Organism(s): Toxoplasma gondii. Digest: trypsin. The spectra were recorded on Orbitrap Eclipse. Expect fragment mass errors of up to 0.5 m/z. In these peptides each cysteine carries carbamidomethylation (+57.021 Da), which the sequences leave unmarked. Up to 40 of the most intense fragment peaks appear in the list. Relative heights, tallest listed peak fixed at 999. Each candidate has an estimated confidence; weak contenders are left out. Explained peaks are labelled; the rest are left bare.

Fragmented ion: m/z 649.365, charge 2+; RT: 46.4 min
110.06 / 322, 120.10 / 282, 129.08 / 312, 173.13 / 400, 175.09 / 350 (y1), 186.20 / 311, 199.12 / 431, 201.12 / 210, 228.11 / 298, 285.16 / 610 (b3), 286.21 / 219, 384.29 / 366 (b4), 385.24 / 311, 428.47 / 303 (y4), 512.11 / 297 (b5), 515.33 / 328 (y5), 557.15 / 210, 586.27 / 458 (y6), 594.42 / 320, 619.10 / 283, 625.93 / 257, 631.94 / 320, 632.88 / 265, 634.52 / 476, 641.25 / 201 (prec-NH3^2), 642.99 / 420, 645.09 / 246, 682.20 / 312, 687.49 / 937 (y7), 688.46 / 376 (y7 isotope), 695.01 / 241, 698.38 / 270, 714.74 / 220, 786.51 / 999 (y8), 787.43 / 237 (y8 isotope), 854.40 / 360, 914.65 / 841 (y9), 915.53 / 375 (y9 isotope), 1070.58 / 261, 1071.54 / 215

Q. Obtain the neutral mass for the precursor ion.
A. M = (m/z − 1.00728) × 2 = 1296.715 Da.

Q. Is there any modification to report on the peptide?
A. No, nothing to report.

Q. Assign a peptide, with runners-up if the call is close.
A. GLNVQVTASPVGR (99%)

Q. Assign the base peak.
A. m/z 786.51 is y8: the last 8 residues (VTASPVGR), charge 1+.

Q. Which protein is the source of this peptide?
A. Delta-aminolevulinic acid dehydratase (PBGS, S8F7E9), residues 127 to 139.